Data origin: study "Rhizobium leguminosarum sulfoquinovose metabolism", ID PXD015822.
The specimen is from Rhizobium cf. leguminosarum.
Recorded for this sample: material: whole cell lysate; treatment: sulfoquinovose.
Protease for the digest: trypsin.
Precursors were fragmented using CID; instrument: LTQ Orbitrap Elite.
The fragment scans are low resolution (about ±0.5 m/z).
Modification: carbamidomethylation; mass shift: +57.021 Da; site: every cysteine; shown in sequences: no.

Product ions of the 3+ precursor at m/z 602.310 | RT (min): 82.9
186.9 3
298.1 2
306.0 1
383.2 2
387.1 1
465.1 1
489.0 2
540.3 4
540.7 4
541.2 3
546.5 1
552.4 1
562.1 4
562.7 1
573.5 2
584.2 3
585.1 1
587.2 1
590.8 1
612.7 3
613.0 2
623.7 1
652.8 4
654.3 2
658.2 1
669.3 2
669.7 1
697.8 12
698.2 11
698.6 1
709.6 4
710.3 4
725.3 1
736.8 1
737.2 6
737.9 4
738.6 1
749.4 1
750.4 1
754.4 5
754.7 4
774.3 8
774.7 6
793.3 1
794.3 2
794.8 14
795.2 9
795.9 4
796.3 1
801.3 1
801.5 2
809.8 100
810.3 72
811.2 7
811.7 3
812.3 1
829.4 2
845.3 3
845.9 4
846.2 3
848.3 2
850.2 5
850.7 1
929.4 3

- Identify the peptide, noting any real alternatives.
  SVAENIVYGAFDVVHGK (probable, 95%)

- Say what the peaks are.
  809.8: y15²⁺, 774.3: y14²⁺, 652.8: y12²⁺, 929.4: y9

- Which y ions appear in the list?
  y9, y12, y14 and y15.